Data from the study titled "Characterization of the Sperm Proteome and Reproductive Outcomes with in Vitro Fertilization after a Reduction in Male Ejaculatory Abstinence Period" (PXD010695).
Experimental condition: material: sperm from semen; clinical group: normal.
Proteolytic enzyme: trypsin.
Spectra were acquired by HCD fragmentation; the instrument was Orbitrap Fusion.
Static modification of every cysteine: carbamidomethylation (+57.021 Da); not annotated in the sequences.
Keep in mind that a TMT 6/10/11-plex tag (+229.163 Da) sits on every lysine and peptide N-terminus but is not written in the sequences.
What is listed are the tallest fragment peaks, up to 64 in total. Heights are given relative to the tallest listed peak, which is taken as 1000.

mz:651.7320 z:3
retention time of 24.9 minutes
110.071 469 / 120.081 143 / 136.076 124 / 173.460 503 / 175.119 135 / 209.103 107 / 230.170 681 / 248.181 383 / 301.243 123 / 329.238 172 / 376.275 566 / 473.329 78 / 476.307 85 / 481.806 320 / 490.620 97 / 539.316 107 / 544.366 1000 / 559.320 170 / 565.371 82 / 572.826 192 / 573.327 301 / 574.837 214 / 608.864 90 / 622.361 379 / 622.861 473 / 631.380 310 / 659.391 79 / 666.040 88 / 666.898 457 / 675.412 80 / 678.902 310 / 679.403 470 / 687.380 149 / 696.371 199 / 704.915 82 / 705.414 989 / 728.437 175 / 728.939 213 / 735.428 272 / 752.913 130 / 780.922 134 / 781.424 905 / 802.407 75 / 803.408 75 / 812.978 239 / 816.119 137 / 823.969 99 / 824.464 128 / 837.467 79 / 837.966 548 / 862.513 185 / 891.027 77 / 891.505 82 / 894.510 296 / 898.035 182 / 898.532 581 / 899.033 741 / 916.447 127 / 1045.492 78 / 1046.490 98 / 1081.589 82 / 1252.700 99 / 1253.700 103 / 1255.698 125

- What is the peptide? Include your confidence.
  * VFQGYLKDPAK - 99%

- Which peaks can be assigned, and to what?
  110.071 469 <unassigned> / 120.081 143 <imm. F> / 136.076 124 <imm. Y> / 173.460 503 <unassigned> / 175.119 135 <unassigned> / 209.103 107 <unassigned> / 230.170 681 <whole tag> / 248.181 383 <unassigned> / 301.243 123 <a1> / 329.238 172 <b1> / 376.275 566 <y1> / 473.329 78 <unassigned> / 476.307 85 <b2> / 481.806 320 <unassigned> / 490.620 97 <unassigned> / 539.316 107 <unassigned> / 544.366 1000 <y3> / 559.320 170 <unassigned> / 565.371 82 <y6^2> / 572.826 192 <unassigned> / 573.327 301 <unassigned> / 574.837 214 <unassigned> / 608.864 90 <unassigned> / 622.361 379 <unassigned> / 622.861 473 <unassigned> / 631.380 310 <unassigned> / 659.391 79 <y4> / 666.040 88 <unassigned> / 666.898 457 <y8-NH3^2> / 675.412 80 <y8^2> / 678.902 310 <unassigned> / 679.403 470 <unassigned> / 687.380 149 <unassigned> / 696.371 199 <unassigned> / 704.915 82 <unassigned> / 705.414 989 <b8^2> / 728.437 175 <unassigned> / 728.939 213 <unassigned> / 735.428 272 <unassigned> / 752.913 130 <unassigned> / 780.922 134 <unassigned> / 781.424 905 <unassigned> / 802.407 75 <unassigned> / 803.408 75 <unassigned> / 812.978 239 <y10^2> / 816.119 137 <unassigned> / 823.969 99 <unassigned> / 824.464 128 <unassigned> / 837.467 79 <unassigned> / 837.966 548 <unassigned> / 862.513 185 <unassigned> / 891.027 77 <unassigned> / 891.505 82 <unassigned> / 894.510 296 <unassigned> / 898.035 182 <unassigned> / 898.532 581 <unassigned> / 899.033 741 <unassigned> / 916.447 127 <unassigned> / 1045.492 78 <unassigned> / 1046.490 98 <unassigned> / 1081.589 82 <unassigned> / 1252.700 99 <unassigned> / 1253.700 103 <unassigned> / 1255.698 125 <unassigned>